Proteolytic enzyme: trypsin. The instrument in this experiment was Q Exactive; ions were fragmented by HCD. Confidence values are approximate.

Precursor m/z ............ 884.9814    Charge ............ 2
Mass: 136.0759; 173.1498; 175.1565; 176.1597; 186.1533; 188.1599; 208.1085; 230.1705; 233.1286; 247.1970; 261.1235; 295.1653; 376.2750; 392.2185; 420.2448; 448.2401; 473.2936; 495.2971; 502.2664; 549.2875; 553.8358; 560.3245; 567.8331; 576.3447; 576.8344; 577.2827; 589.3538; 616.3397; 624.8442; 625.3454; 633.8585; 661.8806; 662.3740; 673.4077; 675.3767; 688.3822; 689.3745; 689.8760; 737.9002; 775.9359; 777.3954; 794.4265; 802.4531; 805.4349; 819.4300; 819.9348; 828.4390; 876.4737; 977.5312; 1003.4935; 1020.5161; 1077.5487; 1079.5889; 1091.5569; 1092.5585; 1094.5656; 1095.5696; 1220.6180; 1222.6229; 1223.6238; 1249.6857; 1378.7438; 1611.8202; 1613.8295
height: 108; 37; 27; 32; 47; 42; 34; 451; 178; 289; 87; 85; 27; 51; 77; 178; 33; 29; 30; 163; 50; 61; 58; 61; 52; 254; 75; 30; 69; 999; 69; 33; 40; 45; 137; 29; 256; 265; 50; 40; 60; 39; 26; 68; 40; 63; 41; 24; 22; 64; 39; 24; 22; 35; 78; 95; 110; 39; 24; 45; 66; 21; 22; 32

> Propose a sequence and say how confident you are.
[TMT6plex]-W[Dioxidation]ELSK[TMT6plex]DQPYL - strong

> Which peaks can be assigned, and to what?
immonium Y 136.0759, intact tag 230.1705, int(PY-CO) 233.1286, int(PY) 261.1235, y2 295.1653, y3 392.2185, a1 420.2448, b1 448.2401, int(K[TMT6plex]D) 473.2936, y4-H2O 502.2664, a2 549.2875, int(SK[TMT6plex]D) 560.3245, b5++ 567.8331, b2 577.2827, b6-H2O++ 616.3397, b6++ 625.3454, a3 662.3740, int(LSK[TMT6plex]D) 673.4077, int(SK[TMT6plex]DQ) 688.3822, b7++ 689.3745, b7++ isotope 689.8760, b8++ 737.9002, b4 777.3954, b9++ 819.4300, b9++ isotope 819.9348, p-NH3++ 876.4737, y7 1079.5889, b6 1249.6857

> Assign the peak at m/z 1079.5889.
The peak at m/z 1079.5889 belongs to y7, i.e. the last 7 residues (SKDQPYL), charge 1+.

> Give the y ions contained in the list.
y2, y3 and y7.

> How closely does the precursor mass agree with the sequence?
Error in ppm: +1.9 (calculated m/z 884.9797).

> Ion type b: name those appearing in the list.
b1, b2, b4, b5, b6, b7, b8 and b9.